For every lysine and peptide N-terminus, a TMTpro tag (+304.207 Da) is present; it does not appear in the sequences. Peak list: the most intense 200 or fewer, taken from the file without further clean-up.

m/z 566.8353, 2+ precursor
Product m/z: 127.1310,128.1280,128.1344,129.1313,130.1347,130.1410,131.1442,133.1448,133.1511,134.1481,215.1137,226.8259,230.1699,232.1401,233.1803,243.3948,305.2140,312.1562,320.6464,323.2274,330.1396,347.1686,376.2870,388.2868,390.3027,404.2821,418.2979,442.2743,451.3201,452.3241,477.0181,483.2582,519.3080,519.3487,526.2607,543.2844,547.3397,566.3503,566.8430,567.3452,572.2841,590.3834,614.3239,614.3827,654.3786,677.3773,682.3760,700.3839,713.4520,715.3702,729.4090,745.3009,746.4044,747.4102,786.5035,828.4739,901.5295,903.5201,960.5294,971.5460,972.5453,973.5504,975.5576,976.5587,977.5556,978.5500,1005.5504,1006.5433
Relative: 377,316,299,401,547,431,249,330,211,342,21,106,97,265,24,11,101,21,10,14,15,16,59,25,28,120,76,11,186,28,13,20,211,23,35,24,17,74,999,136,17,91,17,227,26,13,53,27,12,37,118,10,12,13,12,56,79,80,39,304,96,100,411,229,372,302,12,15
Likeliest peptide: ITAPVDGR - firm, 99%
Modified residues: only the fixed ones
Bond coverage: 5 of 7
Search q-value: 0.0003
Assigned peaks: 127.1310 is reporter ion | 128.1280 is reporter ion | 128.1344 is reporter ion | 129.1313 is reporter ion | 130.1347 is reporter ion | 130.1410 is reporter ion | 131.1442 is reporter ion | 133.1448 is reporter ion | 133.1511 is reporter ion | 134.1481 is reporter ion | 215.1137 is y2-NH3 | 232.1401 is y2 | 305.2140 is cleaved tag | 330.1396 is y3-NH3 | 347.1686 is y3 | 390.3027 is a1 | 418.2979 is b1 | 519.3487 is b2 | 526.2607 is y5-NH3 | 543.2844 is y5 | 590.3834 is b3 | 614.3239 is y6 | 715.3702 is y7 | 786.5035 is b5 | 901.5295 is b6

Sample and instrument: Digested with trypsin. Instrument for these spectra: Orbitrap Fusion Lumos.